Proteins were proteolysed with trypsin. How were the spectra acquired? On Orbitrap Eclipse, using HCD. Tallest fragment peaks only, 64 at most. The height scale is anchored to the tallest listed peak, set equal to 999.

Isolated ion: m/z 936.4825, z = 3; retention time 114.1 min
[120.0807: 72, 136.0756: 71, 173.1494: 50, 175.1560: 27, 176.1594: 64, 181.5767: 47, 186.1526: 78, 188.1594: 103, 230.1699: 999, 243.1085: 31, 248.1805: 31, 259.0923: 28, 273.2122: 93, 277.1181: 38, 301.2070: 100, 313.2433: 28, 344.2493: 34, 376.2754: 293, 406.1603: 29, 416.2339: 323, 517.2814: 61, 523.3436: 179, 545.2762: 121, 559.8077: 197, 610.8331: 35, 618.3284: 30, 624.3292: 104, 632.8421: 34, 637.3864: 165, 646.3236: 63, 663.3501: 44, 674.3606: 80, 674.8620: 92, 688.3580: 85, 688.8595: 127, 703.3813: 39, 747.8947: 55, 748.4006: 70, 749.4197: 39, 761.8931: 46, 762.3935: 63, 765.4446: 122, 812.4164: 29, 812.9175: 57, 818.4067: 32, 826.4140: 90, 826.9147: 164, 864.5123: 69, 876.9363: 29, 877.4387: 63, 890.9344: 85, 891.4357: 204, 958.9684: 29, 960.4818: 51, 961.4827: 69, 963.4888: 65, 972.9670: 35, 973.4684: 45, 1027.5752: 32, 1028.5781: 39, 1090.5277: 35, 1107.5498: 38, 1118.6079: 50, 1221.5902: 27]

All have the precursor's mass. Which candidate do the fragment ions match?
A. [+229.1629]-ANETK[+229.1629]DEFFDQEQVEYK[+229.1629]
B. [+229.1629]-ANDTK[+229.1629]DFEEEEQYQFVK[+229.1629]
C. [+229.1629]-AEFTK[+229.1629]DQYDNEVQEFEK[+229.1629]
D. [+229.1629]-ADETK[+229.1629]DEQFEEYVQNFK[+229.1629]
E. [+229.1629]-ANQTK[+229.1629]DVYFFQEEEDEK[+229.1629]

Best fit: D

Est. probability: 99%
Peak identities: 120.0807 (Imm-F) | 136.0756 (Imm-Y) | 230.1699 (cleaved tag) | 243.1085 (internal QN) | 259.0923 (internal EE) | 273.2122 (a1) | 277.1181 (internal FE) | 301.2070 (b1) | 376.2754 (y1) | 406.1603 (internal FEE) | 416.2339 (b2) | 517.2814 (a3) | 523.3436 (y2) | 545.2762 (b3) | 559.8077 (b6 2+) | 618.3284 (a4) | 624.3292 (b7 2+) | 637.3864 (y3) | 646.3236 (b4) | 688.3580 (b8 2+) | 688.8595 (b8 2+ iso1) | 703.3813 (internal DETK[+229.1629]) | 761.8931 (b9 2+) | 762.3935 (b9 2+ iso1) | 765.4446 (y4) | 826.4140 (b10 2+) | 826.9147 (b10 2+ iso1) | 864.5123 (y5) | 890.9344 (b11 2+) | 1027.5752 (y6) | 1028.5781 (y6 iso1) | 1118.6079 (b6)